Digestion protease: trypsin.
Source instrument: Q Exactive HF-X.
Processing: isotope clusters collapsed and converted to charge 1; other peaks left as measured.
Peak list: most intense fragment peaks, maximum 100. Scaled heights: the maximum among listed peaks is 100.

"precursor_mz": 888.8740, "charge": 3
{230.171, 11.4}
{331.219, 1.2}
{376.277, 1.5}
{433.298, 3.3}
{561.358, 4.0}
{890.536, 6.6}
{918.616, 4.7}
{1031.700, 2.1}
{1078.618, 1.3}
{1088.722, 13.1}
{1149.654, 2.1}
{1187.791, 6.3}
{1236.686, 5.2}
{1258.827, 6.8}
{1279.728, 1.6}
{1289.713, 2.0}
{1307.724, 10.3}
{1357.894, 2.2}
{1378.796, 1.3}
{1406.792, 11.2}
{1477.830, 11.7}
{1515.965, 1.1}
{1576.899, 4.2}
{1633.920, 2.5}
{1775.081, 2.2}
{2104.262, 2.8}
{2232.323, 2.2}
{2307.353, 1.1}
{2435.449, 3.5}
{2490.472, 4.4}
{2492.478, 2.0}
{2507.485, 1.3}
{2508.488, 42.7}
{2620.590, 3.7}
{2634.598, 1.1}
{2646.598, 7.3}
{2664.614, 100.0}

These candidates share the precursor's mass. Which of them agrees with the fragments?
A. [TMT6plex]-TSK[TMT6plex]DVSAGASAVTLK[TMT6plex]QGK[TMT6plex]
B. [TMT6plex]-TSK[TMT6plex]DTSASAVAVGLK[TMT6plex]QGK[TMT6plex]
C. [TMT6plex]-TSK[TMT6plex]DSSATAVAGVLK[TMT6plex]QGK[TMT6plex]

B: [TMT6plex]-TSK[TMT6plex]DTSASAVAVGLK[TMT6plex]QGK[TMT6plex].

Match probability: 0.99
Fragment annotation: 376.277 = y1, 433.298 = y2, 561.358 = y3, 918.616 = y4, 1031.700 = y5, 1088.722 = y6, 1187.791 = y7, 1258.827 = y8, 1357.894 = y9, 1515.965 = y11, 1775.081 = y14, 331.219 = b1, 890.536 = b4, 1078.618 = b6, 1149.654 = b7, 1236.686 = b8, 1307.724 = b9, 1406.792 = b10, 1477.830 = b11, 1576.899 = b12, 1633.920 = b13, 2104.262 = b15, 2232.323 = b16, 1289.713 = b9-H2O, 1279.728 = a9, 1378.796 = a10, 2664.614 = parent, 230.171 = cleaved tag